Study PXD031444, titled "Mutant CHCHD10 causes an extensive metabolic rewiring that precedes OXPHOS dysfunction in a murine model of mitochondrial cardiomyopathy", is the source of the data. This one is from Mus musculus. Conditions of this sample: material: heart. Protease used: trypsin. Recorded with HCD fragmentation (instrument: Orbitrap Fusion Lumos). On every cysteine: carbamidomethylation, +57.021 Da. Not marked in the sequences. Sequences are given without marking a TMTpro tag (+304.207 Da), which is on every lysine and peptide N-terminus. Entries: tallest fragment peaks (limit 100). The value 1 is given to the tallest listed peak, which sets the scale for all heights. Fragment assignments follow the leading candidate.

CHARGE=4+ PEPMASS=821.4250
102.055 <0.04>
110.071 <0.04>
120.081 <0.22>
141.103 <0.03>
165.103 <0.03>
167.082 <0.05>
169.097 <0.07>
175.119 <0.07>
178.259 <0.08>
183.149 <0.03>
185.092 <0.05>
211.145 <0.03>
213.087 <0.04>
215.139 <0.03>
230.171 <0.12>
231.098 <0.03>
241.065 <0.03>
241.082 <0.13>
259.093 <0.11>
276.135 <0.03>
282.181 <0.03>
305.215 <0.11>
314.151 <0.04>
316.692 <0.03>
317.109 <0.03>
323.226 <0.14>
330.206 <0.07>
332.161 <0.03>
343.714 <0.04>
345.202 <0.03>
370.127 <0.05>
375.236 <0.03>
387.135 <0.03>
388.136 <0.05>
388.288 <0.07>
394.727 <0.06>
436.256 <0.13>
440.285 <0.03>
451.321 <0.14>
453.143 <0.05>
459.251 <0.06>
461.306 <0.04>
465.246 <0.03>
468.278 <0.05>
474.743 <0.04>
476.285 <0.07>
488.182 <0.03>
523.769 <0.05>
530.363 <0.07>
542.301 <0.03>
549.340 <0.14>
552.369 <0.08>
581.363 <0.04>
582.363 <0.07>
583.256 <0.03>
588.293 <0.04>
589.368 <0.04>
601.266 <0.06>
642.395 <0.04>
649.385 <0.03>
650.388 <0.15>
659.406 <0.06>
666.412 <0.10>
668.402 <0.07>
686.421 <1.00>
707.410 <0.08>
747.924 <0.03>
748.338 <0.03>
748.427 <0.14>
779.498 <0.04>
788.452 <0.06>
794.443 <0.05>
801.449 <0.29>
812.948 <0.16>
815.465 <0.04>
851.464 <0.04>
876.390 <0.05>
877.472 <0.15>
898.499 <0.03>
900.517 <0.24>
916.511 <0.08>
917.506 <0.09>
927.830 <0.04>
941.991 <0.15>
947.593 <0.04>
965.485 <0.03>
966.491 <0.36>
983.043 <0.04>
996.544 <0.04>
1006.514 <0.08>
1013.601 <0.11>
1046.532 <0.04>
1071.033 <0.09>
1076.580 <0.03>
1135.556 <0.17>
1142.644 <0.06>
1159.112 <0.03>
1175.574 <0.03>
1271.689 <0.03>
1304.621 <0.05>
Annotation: 175.119 is y1 +R, 375.236 is y3 +TV, 476.285 is y4 +T, 589.368 is y5 +L, 686.421 is y6 +P, 343.714 is y6^2+, 801.449 is y7 +D, 900.517 is y8 +V, 1013.601 is y9 +L, 1142.644 is y10 +E, 1271.689 is y11 +E, 1159.112 is y17^2+, 436.256 is b1 +M, 549.340 is b2 +L, 650.388 is b3 +T, 707.410 is b4 +G, 794.443 is b5 +S, 851.464 is b6 +G, 966.491 is b7 +D, 748.427 is b9^2+ +PK, 812.948 is b10^2+ +E, 877.472 is b11^2+ +E, 941.991 is b12^2+ +E, 1006.514 is b13^2+ +E, 1071.033 is b14^2+ +E, 1135.556 is b15^2+ +E, 183.149 is PL-28 internal, 185.092 is DP-28 internal, 211.145 is PL internal, 213.087 is DP internal, 215.139 is LT internal, 231.098 is EE-28 internal, 241.082 is EE-18 internal, 259.093 is EE internal, 317.109 is GSGD internal, 370.127 is EEE-18 internal, 388.136 is EEE internal, 530.363 is PK internal, 659.406 is PKE internal, 788.452 is PKEE internal, 1046.532 is PKEEEE internal, 102.055 is immonium E, 305.215 is whole tag
Match: MLTGSGDPKEEEEEELVDPLTTVR (probable, 90%)
Modified residues: only the fixed ones; Chemical formula: C128[13C]14H234N30[15N]4O51S; Monoisotopic mass: 3281.6834 Da; Precursor error: -3.8 ppm; Bond coverage: 21 of 23; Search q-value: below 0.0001; Species: Mus musculus
Further peaks fit a co-eluting peptide: YLSFTPPEKDGFPSGTPALNTK, 4+, precursor 820.71. Ions: 451.321 is y1, 552.369 is y2, 581.363 is b2, 666.412 is y3, 779.498 is y4, 815.465 is b4, 916.511 is b5, 947.593 is y6